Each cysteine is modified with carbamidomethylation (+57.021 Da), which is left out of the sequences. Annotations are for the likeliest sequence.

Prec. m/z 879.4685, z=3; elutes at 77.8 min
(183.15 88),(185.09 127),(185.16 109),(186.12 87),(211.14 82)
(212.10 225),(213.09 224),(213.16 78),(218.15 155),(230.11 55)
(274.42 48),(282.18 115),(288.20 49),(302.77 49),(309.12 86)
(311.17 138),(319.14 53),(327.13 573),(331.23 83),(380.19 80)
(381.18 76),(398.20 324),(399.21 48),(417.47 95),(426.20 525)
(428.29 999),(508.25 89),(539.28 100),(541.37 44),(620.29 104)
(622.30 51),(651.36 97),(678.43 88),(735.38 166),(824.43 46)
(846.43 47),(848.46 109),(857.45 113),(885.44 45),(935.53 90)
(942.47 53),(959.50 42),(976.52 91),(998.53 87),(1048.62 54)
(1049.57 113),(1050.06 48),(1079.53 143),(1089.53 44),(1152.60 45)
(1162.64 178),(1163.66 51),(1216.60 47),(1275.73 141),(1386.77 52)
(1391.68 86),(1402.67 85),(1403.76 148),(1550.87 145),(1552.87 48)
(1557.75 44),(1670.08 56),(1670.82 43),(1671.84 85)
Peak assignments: internal IP-CO at 183.15, a2 at 185.09, internal VI-CO at 185.16, internal IP at 211.14, internal PN at 212.10, b2 at 213.09, internal VI at 213.16, y2 at 218.15, internal TQ at 230.11, internal PLA at 282.18, b3-H2O at 309.12, internal PNV at 311.17, internal NGF at 319.14, b3 at 327.13, y3 at 331.23, internal EHI at 380.19, a4 at 398.20, b4 at 426.20, y4 at 428.29, internal LQEH at 508.25, b5 at 539.28, y5 at 541.37, y6 at 678.43, y8 at 935.53, y9 at 1048.62, y11 at 1275.73, y12-NH3 at 1386.77, y13 at 1550.87
First choice: DPNVINGFTQFQLNLQEHIPLAK (prob. 99%)
Formula: C120H186N32O35; Monoisotopic mass: 2635.3758 Da; Precursor mass error: +3.0 ppm; Backbone bonds with an ion: 13 of 22; Order not shown by the fragments: D1-P2, N6-Q10, F11-Q12, L13-N14, Q16-E17, A22-K23

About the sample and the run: The sample analysed here came from Drosophila melanogaster. The sample: material: flight muscle. Peptides were generated by digestion with trypsin. Fragmentation was carried out by HCD, with Q Exactive HF as the instrument.